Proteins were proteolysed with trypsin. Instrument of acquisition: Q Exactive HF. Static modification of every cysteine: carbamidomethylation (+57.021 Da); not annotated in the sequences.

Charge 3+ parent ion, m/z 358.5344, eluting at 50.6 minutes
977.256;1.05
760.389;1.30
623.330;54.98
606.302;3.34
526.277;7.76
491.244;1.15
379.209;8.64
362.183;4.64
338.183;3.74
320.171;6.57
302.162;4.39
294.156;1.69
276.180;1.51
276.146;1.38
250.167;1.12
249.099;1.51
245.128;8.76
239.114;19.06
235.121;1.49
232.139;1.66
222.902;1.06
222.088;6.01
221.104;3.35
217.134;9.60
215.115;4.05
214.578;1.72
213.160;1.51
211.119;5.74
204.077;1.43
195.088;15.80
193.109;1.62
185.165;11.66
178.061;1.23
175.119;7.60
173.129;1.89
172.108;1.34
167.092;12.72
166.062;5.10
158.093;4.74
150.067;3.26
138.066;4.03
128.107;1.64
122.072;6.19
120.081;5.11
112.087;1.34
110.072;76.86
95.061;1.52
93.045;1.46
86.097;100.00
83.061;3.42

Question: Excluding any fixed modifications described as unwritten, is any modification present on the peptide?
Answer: No modifications to list.

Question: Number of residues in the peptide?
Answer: Residues: 9.

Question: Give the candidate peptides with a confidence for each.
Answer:
#1 IVTHPFFGR: 99%

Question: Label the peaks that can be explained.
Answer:
  86.097 L/I immonium
  110.072 H immonium
  623.330 y5
  239.114 TH internal
  185.165 a2
  217.134 b4-H2O²⁺
  245.128 PF internal
  379.209 y3
  526.277 y4
  175.119 y1
  320.171 VTH-H2O internal
  211.119 TH-CO internal
  120.081 F immonium
  158.093 y1-NH3
  362.183 y3-NH3
  215.115 y2-NH3
  338.183 VTH internal
  221.104 TH-H2O internal
  606.302 y5-NH3
  232.139 y2
  213.160 b2
  235.121 HP internal
  112.087 R-NH3 immonium
  760.389 y6

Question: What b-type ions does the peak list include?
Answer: b2.

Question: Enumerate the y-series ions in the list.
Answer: y1, y2, y3, y4, y5 and y6.